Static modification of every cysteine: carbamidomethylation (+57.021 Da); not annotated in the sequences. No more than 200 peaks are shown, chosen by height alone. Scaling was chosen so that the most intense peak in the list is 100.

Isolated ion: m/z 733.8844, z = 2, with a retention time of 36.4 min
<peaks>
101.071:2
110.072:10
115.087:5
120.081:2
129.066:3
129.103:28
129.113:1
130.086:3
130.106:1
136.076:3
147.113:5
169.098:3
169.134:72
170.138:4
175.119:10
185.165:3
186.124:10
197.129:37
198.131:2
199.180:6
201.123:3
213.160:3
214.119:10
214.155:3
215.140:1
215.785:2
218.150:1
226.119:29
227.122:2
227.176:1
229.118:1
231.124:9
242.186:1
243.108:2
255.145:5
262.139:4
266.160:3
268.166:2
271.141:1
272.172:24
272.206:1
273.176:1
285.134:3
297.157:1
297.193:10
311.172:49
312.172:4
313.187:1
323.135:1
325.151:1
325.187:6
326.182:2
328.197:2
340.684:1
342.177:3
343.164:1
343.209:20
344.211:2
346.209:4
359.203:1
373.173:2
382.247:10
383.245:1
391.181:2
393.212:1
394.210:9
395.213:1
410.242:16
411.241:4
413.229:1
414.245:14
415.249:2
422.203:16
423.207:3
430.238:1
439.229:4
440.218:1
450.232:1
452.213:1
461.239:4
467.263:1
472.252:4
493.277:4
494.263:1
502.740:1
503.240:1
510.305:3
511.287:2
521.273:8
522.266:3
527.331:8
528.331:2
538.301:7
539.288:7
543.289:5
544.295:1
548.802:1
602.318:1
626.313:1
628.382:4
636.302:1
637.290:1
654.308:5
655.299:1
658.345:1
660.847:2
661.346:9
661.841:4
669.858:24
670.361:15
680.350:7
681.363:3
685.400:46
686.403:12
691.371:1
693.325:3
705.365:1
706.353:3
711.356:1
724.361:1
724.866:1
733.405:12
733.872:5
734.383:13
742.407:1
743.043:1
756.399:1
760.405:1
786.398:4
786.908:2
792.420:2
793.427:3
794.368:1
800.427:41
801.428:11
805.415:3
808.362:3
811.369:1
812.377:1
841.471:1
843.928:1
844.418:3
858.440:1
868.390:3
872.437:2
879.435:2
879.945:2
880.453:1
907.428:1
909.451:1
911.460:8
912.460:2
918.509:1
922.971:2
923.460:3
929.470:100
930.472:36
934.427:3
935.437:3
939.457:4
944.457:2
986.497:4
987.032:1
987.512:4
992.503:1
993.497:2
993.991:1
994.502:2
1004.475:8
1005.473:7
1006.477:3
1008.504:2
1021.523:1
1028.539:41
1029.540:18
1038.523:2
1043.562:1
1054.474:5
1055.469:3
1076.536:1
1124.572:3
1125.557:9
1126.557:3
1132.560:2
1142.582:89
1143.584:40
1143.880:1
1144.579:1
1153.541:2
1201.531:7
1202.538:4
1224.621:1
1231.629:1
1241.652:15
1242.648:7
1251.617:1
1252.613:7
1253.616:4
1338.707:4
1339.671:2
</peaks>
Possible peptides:
  GAPVNVEDGTLAAPR - 99%
PTMs: none
Chemical formula: C62H103N19O22
Monoisotopic mass: 1465.7525 Da
Precursor mass error: +1.2 ppm
Matched intensity: 71%
Bond coverage: 13 of 14
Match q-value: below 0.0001
Protein match: Polyphosphate glucokinase (Polyphosphate-glucose phosphotransferase) (ppgK, Q0RE01)
Precursor neutral mass: 1465.754 Da
Order taken from the database: G1-A2
Peak identities:
101.07 a2+
129.07 b2+
129.11 imm R
169.10 int AP
169.13 int PV-CO
170.14 int PV-CO isotope
175.12 y1+
186.12 int VN-CO
197.13 int PV
198.13 int PV isotope
201.12 int VE-CO
214.12 int VN
215.14 int TL
226.12 b3+
227.12 b3+ isotope
229.12 int VE
255.15 y2-NH3+
268.17 int APV
272.17 y2+
273.18 y2+ isotope
297.19 a4+
311.17 int PVN
313.19 int VNV
325.15 int NVE-H2O
325.19 b4+
326.18 y3-NH3+
343.16 int NVE
343.21 y3+
344.21 y3+ isotope
410.24 int PVNV
411.24 int PVNV isotope
414.25 y4+
415.25 y4+ isotope
422.20 b5-NH3+
423.21 b5-NH3+ isotope
439.23 b5+
510.31 y5-NH3+
521.27 b6-NH3+
527.33 y5+
528.33 y5+ isotope
538.30 b6+
628.38 y6+
654.31 int PVNVED
660.85 y13-H2O++
661.35 y13-NH3++
669.86 y13++
670.36 y13++ isotope
685.40 y7+
686.40 y7+ isotope
800.43 y8+
801.43 y8+ isotope
911.46 y9-H2O+
912.46 y9-H2O+ isotope
929.47 y9+
930.47 y9+ isotope
1028.54 y10+
1029.54 y10+ isotope
1125.56 y11-NH3+
1126.56 y11-NH3+ isotope
1142.58 y11+
1143.58 y11+ isotope
1144.58 y11+ 2nd isotope
1224.62 y12-NH3+
1241.65 y12+
1242.65 y12+ isotope
1338.71 y13+
Likely interfering peptide: RIEEAGYDAIAVNDHLAPSR, 3+, precursor 733.04. Ions: y3+ 359.20, y4+ 430.24, y8+ 909.45, b8+ 934.43

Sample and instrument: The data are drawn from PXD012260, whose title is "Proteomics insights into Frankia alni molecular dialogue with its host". Sample organism: Frankia alni ACN14a. Proteolysis was carried out with trypsin. Measurements were performed with Q Exactive as the instrument.